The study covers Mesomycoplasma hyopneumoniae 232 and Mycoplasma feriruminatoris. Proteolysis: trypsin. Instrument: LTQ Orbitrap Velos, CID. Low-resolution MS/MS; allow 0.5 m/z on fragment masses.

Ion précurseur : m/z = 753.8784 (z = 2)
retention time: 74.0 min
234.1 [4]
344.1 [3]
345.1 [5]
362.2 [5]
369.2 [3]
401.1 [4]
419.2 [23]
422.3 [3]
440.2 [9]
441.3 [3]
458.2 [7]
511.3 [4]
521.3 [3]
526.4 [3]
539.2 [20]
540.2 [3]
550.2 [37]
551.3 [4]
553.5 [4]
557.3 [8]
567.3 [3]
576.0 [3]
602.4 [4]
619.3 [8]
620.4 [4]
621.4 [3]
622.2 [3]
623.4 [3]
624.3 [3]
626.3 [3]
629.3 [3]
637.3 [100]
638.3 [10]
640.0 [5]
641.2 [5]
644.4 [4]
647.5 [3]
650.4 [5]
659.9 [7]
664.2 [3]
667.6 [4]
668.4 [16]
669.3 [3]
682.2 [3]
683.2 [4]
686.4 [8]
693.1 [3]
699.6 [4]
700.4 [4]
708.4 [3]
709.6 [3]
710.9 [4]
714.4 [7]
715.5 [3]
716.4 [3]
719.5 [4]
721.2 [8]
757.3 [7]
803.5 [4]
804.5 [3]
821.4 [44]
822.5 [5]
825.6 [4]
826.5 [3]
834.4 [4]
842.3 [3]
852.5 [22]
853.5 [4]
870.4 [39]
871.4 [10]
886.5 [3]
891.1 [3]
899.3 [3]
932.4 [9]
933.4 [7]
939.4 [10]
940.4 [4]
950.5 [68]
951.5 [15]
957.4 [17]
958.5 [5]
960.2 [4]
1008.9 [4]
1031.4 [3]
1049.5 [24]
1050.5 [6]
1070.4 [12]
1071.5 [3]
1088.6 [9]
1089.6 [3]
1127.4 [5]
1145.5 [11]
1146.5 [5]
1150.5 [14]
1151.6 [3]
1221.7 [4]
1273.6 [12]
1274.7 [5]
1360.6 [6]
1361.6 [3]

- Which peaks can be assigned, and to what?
  637.3 = y6 | 950.5 = y9 | 821.4 = y8 | 870.4 = b9 | 550.2 = y5 | 1049.5 = y10 | 419.2 = y4 | 852.5 = b9-H2O | 539.2 = b6-H2O | 957.4 = b10 | 668.4 = b7-H2O | 951.5 = y9 M+1 | 1150.5 = y11 | 1273.6 = b13 | 1070.4 = b11-H2O | 1145.5 = b12 | 871.4 = b9 M+1 | 939.4 = b10-H2O | 638.3 = y6 M+1 | 440.2 = b5-H2O | 932.4 = y9-H2O | 1088.6 = b11 | 686.4 = b7 | 619.3 = y6-H2O | 557.3 = b6 | 757.3 = b8 | 458.2 = b5 | 1050.5 = y10 M+1 | 1360.6 = b14 | 362.2 = y3 | 1146.5 = b12 M+1 | 958.5 = b10 M+1 | 1274.7 = b13 M+1 | 822.5 = y8 M+1 | 1127.4 = b12-H2O | 1221.7 = y12 | 803.5 = y8-H2O | 551.3 = y5 M+1 | 234.1 = y2 | 620.4 = y6-H2O M+1 | 853.5 = b9-H2O M+1 | 940.4 = b10-H2O M+1 | 1361.6 = b14 M+1 | 441.3 = b5-H2O M+1 | 669.3 = b7-H2O M+1 | 1151.6 = y11 M+1 | 1071.5 = b11-H2O M+1 | 540.2 = b6-H2O M+1 | 1089.6 = b11 M+1 | 344.1 = y3-H2O

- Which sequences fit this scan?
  {"GIDATVEALSMGQSK": "confident"}

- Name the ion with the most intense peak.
  m/z 637.3 = y6; the last 6 residues (SMGQSK), charge 1+.